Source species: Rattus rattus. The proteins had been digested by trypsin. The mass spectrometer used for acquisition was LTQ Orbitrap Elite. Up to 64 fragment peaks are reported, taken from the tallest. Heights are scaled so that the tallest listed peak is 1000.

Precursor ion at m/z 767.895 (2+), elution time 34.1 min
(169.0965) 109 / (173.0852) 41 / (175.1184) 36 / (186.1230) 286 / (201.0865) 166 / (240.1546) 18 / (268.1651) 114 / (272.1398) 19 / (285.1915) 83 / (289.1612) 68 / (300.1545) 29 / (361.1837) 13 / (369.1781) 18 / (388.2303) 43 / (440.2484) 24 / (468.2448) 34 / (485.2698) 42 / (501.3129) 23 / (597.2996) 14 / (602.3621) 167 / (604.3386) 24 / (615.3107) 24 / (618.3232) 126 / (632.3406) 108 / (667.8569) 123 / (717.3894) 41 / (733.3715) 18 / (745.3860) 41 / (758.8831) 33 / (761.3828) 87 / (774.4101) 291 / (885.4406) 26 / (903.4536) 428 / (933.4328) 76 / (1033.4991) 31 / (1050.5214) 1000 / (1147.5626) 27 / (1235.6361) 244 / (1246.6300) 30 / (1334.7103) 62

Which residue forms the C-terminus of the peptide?
That is arginine (R).

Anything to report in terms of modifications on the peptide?
Yes. Modification list: carbamidomethylation on K4.

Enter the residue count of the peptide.
Length: 13 residues.

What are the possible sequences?
1. AEVK[+57.0215]FEGDTLVNR	90%

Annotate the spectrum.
[(175.1184, "y1"), (201.0865, "b2"), (285.1915, "internal VK[+57.0215]"), (289.1612, "y2"), (300.1545, "b3"), (388.2303, "y3"), (468.2448, "b4-NH3"), (485.2698, "b4"), (501.3129, "y4"), (602.3621, "y5"), (615.3107, "b5-NH3"), (618.3232, "y10²⁺"), (632.3406, "b5"), (667.8569, "y11²⁺"), (717.3894, "y6"), (761.3828, "b6"), (774.4101, "y7"), (885.4406, "y8-H2O"), (903.4536, "y8"), (933.4328, "b8"), (1033.4991, "y9-NH3"), (1050.5214, "y9"), (1147.5626, "b10"), (1235.6361, "y10"), (1246.6300, "b11"), (1334.7103, "y11")]

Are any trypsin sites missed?
No site was missed.

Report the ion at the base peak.
m/z 1050.5214, ion y9, the last 9 residues (FEGDTLVNR), charge 1+.